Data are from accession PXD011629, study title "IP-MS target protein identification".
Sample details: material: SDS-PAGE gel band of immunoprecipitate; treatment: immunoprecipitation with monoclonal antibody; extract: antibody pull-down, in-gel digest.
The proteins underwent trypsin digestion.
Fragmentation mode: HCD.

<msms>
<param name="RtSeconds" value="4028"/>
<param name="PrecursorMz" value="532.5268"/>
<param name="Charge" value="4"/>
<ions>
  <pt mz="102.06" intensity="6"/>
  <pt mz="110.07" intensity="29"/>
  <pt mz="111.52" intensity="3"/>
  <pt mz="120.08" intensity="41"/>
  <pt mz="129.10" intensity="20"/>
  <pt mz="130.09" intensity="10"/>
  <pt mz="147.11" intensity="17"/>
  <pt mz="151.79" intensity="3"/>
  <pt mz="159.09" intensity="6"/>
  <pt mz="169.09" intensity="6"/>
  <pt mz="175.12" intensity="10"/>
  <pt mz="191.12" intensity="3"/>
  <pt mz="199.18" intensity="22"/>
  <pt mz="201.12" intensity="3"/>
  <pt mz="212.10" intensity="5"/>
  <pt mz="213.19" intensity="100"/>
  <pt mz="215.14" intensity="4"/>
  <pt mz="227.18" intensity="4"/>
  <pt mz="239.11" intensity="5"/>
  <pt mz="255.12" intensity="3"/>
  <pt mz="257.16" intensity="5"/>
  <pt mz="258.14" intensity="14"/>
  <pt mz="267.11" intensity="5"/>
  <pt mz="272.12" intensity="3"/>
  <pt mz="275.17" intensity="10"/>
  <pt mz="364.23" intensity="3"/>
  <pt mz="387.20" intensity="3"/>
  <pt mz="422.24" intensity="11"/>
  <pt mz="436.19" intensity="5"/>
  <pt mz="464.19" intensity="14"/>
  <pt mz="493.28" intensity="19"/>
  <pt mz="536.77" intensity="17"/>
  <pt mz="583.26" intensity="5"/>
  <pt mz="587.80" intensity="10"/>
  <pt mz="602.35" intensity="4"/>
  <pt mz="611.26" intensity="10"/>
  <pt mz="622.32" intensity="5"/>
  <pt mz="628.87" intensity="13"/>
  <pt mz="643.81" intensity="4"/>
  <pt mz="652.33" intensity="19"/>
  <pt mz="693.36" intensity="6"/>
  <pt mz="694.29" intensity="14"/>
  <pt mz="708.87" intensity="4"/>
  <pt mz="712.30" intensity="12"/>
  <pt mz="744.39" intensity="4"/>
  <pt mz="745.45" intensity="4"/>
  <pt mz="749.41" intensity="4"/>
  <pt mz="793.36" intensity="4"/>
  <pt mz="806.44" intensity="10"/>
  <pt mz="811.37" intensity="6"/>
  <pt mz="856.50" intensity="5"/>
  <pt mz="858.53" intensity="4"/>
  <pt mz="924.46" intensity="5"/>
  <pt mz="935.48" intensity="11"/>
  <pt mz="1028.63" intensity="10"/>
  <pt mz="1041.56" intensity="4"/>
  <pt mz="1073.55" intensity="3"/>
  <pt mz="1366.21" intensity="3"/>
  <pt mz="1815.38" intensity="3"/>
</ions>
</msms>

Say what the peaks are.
[(147.11, "y1 +K"), (275.17, "y2 +Q"), (422.24, "y3 +F"), (493.28, "y4 +A"), (622.32, "y5 +E"), (693.36, "y6 +A"), (806.44, "y7 +L"), (935.48, "y8 +E"), (536.77, "y9(2+) +H"), (129.10, "y1-18"), (130.09, "y1-17"), (257.16, "y2-18"), (258.14, "y2-17"), (464.19, "b4-18"), (611.26, "b5-18"), (712.30, "b6-18"), (811.37, "b7-18"), (924.46, "b8-18"), (587.80, "b10-18(2+)"), (652.33, "b11-18(2+)"), (708.87, "b12-18(2+)"), (744.39, "b13-18(2+)"), (102.06, "a1"), (199.18, "internal LI-28"), (201.12, "internal TV"), (227.18, "internal LI"), (239.11, "internal TH"), (267.11, "internal HE"), (272.12, "internal AEA"), (364.23, "internal LIH"), (110.07, "immonium H"), (120.08, "immonium F")]

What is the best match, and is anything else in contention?
ENTHFTVLIHELAEAFQK - secure, 99%